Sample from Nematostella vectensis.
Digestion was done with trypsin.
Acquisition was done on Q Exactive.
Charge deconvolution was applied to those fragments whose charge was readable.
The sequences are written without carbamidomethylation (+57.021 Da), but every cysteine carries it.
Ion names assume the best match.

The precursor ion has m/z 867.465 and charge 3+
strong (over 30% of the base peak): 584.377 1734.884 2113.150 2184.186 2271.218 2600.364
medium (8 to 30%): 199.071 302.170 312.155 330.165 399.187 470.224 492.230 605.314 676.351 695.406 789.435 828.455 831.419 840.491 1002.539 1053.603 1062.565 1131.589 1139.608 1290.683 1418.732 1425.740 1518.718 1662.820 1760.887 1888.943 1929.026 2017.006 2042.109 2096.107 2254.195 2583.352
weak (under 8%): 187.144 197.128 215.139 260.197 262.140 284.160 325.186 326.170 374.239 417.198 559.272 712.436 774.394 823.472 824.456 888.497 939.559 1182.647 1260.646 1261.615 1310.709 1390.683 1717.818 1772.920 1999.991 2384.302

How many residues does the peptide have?
It has 23 residues.

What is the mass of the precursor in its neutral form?
A neutral mass of 2599.373 Da follows from (m/z − 1.00728) × 3.

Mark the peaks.
- y2, 260.197
- y3, 374.239
- y5, 584.377
- y6, 712.436
- y7, 840.491
- y8, 939.559
- y9, 1053.603
- y10, 1182.647
- y11, 1310.709
- y12, 1425.740
- y15, 1772.920
- y16, 1929.026
- y17, 2042.109
- y18, 2113.150
- y19, 2184.186
- y20, 2271.218
- y21, 2384.302
- b3, 330.165
- b4, 417.198
- b6, 559.272
- b8, 828.455
- b10, 1062.565
- b12, 1290.683
- b13, 1418.732
- b14(2+), 774.394
- b15(2+), 831.419
- b16, 1760.887
- b17, 1888.943
- b18, 2017.006
- y6-17, 695.406
- y7-17, 823.472
- y18-17, 2096.107
- y20-17, 2254.195
- b2-18, 199.071
- b3-18, 312.155
- b4-18, 399.187
- b5-18, 470.224
- b18-17, 1999.991
- a3, 302.170
- prec, 2600.364
- internal PLN, 325.186

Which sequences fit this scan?
- (ac)-SSLSAAIRPHIDQENVQQPLNLK - 99%

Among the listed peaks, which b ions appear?
b3, b4, b6, b8, b10, b12, b13, b14, b15, b16, b17 and b18.

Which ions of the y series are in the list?
y2, y3, y5, y6, y7, y8, y9, y10, y11, y12, y15, y16, y17, y18, y19, y20 and y21.